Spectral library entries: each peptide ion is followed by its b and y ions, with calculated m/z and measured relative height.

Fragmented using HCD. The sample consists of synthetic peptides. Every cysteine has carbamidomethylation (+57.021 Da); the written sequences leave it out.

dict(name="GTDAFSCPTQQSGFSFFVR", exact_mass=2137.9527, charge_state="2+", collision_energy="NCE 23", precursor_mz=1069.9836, masses=np.array([175.119,274.187,345.140,421.256,492.209,568.324,579.241,655.356,700.852,739.272,780.867,824.383,859.446,897.917,946.478,1065.431,1074.537,1193.489,1202.595,1400.696,1560.726,1647.758]), heights=np.array([0.300,0.200,0.200,0.300,0.400,0.200,0.300,0.400,0.100,0.600,0.300,0.200,0.300,0.200,0.400,0.100,0.400,0.100,0.100,1.000,0.200,0.200]), ion=["y1","y2","b4","y3","b5","y4","b6","y5","y12 2+","b7","y13 2+","y14 2+","y7","y15 2+","y8","b10","y9","b11","y10","y12","y13","y14"])

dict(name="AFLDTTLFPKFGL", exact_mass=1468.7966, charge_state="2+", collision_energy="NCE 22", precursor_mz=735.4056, masses=np.array([132.102,189.123,219.113,332.197,336.192,447.224,464.287,512.297,548.271,561.340,569.811,626.353,649.319,669.858,699.887,708.408,762.403,821.492,909.472,922.540,1023.587,1134.619,1138.614,1251.698,1281.688]), heights=np.array([0.020,0.070,0.470,0.180,0.060,0.120,0.060,0.020,0.120,1.000,0.010,0.120,0.130,0.050,0.030,0.720,0.180,0.250,0.160,0.190,0.140,0.020,0.230,0.110,0.030]), ion=["y1","y2","b2","b3","y3","b4","y4","y9 2+","b5","y5","y10 2+","y11 2+","b6","b12 2+","y12 2+","y6","b7","y7","b8","y8","y9","b10","y10","y11","b11"])

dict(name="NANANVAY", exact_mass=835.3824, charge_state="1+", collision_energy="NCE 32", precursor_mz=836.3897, masses=np.array([186.087,300.130,371.167,485.210,584.279,655.316]), heights=np.array([1.000,0.960,0.710,0.230,0.520,0.150]), ion=["b2","b3","b4","b5","b6","b7"])

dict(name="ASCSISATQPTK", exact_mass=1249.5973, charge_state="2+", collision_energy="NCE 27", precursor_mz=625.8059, masses=np.array([147.113,159.076,248.160,319.107,345.213,406.139,519.223,546.771,574.320,590.287,606.255,645.357,732.389,845.473,932.505,1092.535]), heights=np.array([0.040,0.060,0.020,0.070,0.360,0.090,0.040,0.250,0.120,0.040,0.020,0.200,1.000,0.290,0.430,0.090]), ion=["y1","b2","y2","b3","y3","b4","b5","y10 2+","y5","y11 2+","b6","y6","y7","y8","y9","y10"])

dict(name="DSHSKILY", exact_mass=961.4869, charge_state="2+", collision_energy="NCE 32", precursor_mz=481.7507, masses=np.array([182.081,203.066,278.130,295.165,334.672,340.125,380.721,391.214,408.249,424.237,427.157,536.344,555.252,623.376,668.336,760.435,781.420]), heights=np.array([1.000,0.070,0.070,0.450,0.260,0.390,0.570,0.290,0.010,0.180,0.360,0.040,0.610,0.190,0.570,0.060,0.180]), ion=["y1","b2","b5 2+","y2","b6 2+","b3","y6 2+","b7 2+","y3","y7 2+","b4","y4","b5","y5","b6","y6","b7"])

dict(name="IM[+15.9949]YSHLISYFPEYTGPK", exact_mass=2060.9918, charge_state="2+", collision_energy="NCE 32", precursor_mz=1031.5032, masses=np.array([147.113,244.166,261.127,301.187,402.235,424.190,511.222,565.298,648.281,694.341,761.365,776.396,791.393,819.912,874.449,901.443,938.462,961.481,974.961,1101.525,1124.544,1188.557,1271.613,1301.641,1414.725,1551.784,1638.816]), heights=np.array([0.040,0.300,0.310,0.550,0.470,0.090,0.070,0.410,0.330,0.050,0.500,0.130,0.970,0.040,0.190,0.080,0.460,0.070,0.040,0.280,0.050,1.000,0.150,0.810,0.390,0.120,0.050]), ion=["y1","y2","b2","y3","y4","b3","b4","y5","b5","y6","b6","y13 2+","y7","y14 2+","b7","y15 2+","y8","b8","y16 2+","y9","b9","y10","b10","y11","y12","y13","y14"])